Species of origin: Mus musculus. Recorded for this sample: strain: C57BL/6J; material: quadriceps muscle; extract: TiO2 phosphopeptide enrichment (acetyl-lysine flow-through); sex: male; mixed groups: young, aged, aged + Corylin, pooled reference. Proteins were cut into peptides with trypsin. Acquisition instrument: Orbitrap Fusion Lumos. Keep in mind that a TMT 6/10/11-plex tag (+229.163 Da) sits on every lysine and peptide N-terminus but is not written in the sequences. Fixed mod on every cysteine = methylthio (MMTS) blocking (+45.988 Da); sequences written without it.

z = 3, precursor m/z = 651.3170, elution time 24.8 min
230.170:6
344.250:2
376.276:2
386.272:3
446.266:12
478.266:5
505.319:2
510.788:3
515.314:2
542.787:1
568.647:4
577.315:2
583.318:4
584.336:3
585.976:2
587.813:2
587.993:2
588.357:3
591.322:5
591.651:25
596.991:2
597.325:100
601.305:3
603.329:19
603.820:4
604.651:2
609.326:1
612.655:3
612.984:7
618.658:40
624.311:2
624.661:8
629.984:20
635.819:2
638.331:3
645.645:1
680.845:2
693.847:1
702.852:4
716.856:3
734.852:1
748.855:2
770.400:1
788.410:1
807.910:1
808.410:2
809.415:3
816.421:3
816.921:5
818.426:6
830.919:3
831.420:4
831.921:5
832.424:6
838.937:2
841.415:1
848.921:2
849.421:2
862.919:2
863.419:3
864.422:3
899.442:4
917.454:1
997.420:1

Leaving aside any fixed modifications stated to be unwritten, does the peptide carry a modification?
Yes, the peptide carries phosphorylation on S3 and oxidation on M9.

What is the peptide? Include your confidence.
#1 RES[Phospho]GEEFRM[Oxidation]EK (prob. 99%)

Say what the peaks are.
230.170 is intact tag, 376.276 is y1, 386.272 is b1, 446.266 is y5-CH4SO^2+, 478.266 is y5^2+, 505.319 is y2, 510.788 is y6-CH4SO^2+, 515.314 is b2, 542.787 is y6^2+, 584.336 is b3-H3PO4, 588.357 is y3-CH4SO, 603.820 is y8-CH4SO^2+, 618.658 is precursor-H3PO4^3+, 629.984 is precursor-CH4SO^3+, 635.819 is y8^2+, 645.645 is precursor-NH3^3+, 734.852 is y10-H3PO4^2+, 770.400 is b5-H3PO4, 899.442 is b6-H3PO4, 997.420 is b6

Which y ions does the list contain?
y1, y2, y5, y6 and y8.

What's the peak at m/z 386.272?
The identity of the m/z 386.272 peak is b1: the first residue (R), charge 1+.

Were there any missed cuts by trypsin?
Yes: after R1 and R8 (2 in all).

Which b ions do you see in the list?
b1, b2 and b6.